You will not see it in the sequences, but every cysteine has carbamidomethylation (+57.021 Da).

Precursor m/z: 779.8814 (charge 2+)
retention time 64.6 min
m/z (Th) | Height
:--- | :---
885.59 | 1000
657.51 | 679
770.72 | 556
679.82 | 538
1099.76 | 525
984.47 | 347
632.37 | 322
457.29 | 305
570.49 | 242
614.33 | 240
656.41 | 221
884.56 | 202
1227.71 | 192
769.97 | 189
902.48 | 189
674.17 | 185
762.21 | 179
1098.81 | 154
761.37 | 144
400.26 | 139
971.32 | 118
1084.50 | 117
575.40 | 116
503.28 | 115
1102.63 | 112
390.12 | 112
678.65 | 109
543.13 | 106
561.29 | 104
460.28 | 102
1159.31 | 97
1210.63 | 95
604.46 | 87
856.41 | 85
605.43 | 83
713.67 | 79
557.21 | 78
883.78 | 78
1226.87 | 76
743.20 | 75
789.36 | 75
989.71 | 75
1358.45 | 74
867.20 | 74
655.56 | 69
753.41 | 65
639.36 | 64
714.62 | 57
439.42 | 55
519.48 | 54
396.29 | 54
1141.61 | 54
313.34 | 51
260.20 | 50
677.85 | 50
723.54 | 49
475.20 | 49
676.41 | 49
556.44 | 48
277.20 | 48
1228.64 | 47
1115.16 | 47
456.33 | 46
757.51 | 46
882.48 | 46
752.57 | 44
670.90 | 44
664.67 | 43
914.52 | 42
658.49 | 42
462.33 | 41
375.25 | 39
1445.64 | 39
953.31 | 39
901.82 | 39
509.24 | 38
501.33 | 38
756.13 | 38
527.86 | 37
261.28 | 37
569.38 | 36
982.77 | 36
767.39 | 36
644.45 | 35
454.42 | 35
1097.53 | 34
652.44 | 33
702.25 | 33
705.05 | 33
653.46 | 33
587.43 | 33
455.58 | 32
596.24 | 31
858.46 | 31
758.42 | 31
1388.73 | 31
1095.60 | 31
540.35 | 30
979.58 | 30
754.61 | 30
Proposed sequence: ISMQDVDLSLGSCK[Label:13C(6)]
P(correct): 99%
PTMs: a heavy SILAC label on K14
Formula: C57[13C]6H109N17O24S2
Monoisotopic mass: 1557.7474 Da
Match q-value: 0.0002
Protein: AHNAK nucleoprotein (Ahnak, E9Q616)
Organism: Mus musculus
Measured neutral mass: 1557.748 Da
Order taken from the database: C13-K14
Fragment ions:
885.59,y8
657.51,y6
679.82,y12++
1099.76,y10
984.47,y9
457.29,y4
570.49,y5
614.33,y11++
656.41,b6-H2O
884.56,b8-H2O
1227.71,y11
902.48,b8
674.17,b6
761.37,a7
400.26,y3
1084.50,b10-H2O
575.40,b5
1102.63,b10
460.28,b4
1210.63,y11-NH3
557.21,b5-H2O
789.36,b7
989.71,b9
753.41,y7-NH3
639.36,y6-H2O
1141.61,b11-H2O
313.34,y2
752.57,y7-H2O
658.49,y6 isotope
1445.64,y13
1388.73,b13-H2O
754.61,y7-NH3 isotope

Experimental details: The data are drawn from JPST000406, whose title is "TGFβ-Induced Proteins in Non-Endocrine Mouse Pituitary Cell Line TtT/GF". The material is from Mus musculus. The sample: strain: TtT/GF; material: cultured cells; silac mix: vehicle (light) and SB431542 TGFβ receptor I inhibitor (heavy); fraction: fraction 3. Enzyme used for proteolysis: trypsin. The data come from LTQ Orbitrap. Fragment masses are of low resolution, good to about 0.5 m/z.